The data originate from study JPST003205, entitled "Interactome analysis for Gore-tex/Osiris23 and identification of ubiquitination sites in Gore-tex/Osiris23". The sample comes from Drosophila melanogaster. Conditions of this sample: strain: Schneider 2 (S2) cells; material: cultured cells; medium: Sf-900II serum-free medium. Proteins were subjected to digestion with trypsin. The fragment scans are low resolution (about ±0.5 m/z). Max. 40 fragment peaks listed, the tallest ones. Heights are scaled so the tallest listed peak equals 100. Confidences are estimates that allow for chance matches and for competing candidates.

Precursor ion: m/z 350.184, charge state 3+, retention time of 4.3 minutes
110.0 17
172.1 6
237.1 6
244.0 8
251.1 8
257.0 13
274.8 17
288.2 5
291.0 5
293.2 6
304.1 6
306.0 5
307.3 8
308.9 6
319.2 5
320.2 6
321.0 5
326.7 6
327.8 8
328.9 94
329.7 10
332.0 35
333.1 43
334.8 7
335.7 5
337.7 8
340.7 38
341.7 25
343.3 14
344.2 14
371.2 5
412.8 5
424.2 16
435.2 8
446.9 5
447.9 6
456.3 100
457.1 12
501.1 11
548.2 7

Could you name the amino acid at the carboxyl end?
The residue is arginine (R).

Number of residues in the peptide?
The peptide is 8 residues long.

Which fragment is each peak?
288.2: y2, 435.2: y3, 548.2: y4, 274.8: y4++, 343.3: y5++, 456.3: y7++, 501.1: b4, 251.1: b4++, 344.2: precursor-H2O+++, 110.0: immonium H

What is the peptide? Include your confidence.
* HPEHLM(ox)LR - 98%

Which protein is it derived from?
Protein ref(2)P (ref(2)P, P14199), residues 160 to 167.

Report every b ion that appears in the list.
b4.

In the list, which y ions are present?
y2, y3, y4, y5 and y7.

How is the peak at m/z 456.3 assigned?
At m/z 456.3: y7++, corresponding to the last 7 residues (PEHLMLR), charge 2+.